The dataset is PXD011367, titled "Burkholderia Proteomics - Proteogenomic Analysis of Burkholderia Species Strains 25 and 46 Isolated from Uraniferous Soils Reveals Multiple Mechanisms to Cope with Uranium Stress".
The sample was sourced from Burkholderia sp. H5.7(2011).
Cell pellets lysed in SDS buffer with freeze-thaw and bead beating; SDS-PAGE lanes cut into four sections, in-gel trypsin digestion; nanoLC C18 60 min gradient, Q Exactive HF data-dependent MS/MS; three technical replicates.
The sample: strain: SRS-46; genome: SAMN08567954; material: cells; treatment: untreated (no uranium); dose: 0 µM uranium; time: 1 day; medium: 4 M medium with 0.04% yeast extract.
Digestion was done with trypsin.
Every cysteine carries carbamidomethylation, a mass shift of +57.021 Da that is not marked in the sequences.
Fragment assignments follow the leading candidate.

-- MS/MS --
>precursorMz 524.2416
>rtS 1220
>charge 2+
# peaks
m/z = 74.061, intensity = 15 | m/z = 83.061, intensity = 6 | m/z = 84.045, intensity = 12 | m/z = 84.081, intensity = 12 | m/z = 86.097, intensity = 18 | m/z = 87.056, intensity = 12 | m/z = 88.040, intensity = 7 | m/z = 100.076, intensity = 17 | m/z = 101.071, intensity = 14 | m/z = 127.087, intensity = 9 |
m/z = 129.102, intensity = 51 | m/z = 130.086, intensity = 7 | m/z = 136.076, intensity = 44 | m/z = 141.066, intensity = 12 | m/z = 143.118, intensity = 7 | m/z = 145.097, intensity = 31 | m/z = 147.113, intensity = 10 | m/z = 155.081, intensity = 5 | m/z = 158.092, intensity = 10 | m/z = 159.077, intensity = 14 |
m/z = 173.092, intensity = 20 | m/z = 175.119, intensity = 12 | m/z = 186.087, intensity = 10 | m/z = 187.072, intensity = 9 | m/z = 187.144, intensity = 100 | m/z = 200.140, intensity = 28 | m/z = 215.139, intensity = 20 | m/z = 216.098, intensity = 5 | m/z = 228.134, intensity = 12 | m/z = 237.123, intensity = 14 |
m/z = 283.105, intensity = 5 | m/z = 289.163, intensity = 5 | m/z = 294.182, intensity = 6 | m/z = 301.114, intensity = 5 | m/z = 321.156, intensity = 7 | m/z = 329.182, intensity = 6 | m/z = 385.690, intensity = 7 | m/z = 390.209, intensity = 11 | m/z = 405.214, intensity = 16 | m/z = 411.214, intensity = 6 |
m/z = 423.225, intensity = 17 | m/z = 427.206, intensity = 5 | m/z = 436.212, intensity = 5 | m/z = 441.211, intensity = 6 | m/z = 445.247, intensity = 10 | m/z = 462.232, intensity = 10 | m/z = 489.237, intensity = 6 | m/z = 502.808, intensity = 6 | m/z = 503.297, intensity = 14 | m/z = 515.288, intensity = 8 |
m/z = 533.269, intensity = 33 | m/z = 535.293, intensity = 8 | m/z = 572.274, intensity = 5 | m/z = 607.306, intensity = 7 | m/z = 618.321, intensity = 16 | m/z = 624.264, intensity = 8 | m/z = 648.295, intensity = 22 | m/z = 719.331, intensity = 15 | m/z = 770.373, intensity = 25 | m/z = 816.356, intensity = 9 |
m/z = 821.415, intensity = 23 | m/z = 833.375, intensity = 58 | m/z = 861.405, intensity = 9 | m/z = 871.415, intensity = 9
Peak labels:
- y_1, 175.119
- y_2, 289.163
- y_3, 390.209
- y_4, 503.297
- y_5, 618.321
- y_7, 861.405
- b_2, 187.072
- b_3, 301.114
- y_1-NH3, 158.092
- b_3-H2O, 283.105
- a_2, 159.077
- imm T, 74.061
- imm E-H2O, 84.045
- imm L/I, 86.097
- imm N, 87.056
- imm D, 88.040
Peptide: GENEDLTNR (confidence 0.90)
Mods: none
Calculated mass: 1046.4629 Da
Mass error: +5.5 ppm
Intensity explained: 18%
Stretches of unproven order: G1-E2